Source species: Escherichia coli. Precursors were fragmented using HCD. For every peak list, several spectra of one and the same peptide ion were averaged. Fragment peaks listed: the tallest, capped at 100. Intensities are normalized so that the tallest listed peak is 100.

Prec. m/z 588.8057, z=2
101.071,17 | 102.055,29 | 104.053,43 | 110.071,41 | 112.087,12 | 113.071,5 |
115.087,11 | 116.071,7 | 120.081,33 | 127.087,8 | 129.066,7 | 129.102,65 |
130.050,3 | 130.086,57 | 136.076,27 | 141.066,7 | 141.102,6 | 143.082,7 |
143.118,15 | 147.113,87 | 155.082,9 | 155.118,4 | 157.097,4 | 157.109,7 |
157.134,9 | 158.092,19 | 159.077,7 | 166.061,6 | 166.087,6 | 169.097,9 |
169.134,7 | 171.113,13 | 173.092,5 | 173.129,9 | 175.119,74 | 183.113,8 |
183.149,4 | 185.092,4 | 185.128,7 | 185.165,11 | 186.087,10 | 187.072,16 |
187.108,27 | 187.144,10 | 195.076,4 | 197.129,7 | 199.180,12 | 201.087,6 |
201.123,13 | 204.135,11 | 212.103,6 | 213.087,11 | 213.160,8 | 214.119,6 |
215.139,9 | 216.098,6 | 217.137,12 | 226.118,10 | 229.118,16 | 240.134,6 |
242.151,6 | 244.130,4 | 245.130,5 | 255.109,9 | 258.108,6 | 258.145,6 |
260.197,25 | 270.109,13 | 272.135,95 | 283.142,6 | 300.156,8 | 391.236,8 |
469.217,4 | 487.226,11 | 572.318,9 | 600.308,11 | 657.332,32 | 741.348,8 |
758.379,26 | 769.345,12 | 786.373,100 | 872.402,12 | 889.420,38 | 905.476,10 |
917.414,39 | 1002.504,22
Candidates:
1. RN[Deamidated]GASLGEMIK (0.99)
Modifications: deamidation on N2
Chemical formula: C48H85N15O17S
Protein: Pyruvate/proton symporter BtsT (btsT, P39396)
Taxon: Escherichia coli
Order not fixed by the main ion series: R1-N2, G3-S5
Annotated peaks:
m/z 102.055: E immonium
m/z 104.053: M immonium
m/z 112.087: R-NH3 immonium
m/z 129.102: y1-H2O
m/z 130.086: y1-NH3
m/z 147.113: y1
m/z 216.098: int. GAS
m/z 240.134: int. SLG-H2O
m/z 255.109: b2-NH3
m/z 258.145: int. SLG
m/z 260.197: y2
m/z 272.135: b2
m/z 300.156: int. LGE
m/z 391.236: y3
m/z 469.217: b5-H2O
m/z 487.226: b5
m/z 572.318: a6
m/z 600.308: b6
m/z 657.332: b7
m/z 758.379: a8
m/z 769.345: b8-NH3
m/z 786.373: b8
m/z 889.420: a9
m/z 905.476: y9
m/z 917.414: b9